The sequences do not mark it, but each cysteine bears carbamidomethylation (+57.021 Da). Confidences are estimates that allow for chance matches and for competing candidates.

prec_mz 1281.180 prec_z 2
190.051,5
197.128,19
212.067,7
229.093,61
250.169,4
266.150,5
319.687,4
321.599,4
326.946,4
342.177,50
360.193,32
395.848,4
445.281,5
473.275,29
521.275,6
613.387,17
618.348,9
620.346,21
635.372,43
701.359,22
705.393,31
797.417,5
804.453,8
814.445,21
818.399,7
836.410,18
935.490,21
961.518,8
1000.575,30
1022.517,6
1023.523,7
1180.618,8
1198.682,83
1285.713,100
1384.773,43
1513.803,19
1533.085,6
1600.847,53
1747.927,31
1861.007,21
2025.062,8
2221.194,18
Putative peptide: NNIPVYLFSEVSPTPVVSWATIK
Probability: 99%
Also possible: none
Modifications: none
Chemical formula: C121H185N27O34
Calculated mass: 2560.3577 Da
Bonds covered: 12 of 22
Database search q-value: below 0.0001
Protein match: Phosphoglucomutase-2 (pgm-2, O45934)
Residues: 117-139
Measured neutral mass: 2560.345 Da
Ions assigned:
m/z 705.393: y6
m/z 804.453: y7 +V
m/z 1000.575: y9 +PV
m/z 1198.682: y11 +PT
m/z 1285.713: y12 +S
m/z 1384.773: y13 +V
m/z 1513.803: y14 +E
m/z 1600.847: y15 +S
m/z 1747.927: y16 +F
m/z 1861.007: y17 +L
m/z 229.093: b2 +NN
m/z 342.177: b3 +I
m/z 701.359: b6 +PVY
m/z 814.445: b7 +L
m/z 961.518: b8 +F
m/z 212.067: b2-NH3
m/z 521.275: b5-NH3
m/z 797.417: b7-NH3
m/z 197.128: int. PV
m/z 360.193: int. PVY
m/z 473.275: int. IPVY
m/z 620.346: int. PVYLF

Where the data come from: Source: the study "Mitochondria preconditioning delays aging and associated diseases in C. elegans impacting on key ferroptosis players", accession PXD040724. The sample under study is from Caenorhabditis elegans. Recorded for this sample: material: whole worms; extract: tryptic digest of worm lysate. Enzyme: trypsin. The experiment used Q Exactive as its mass spectrometer.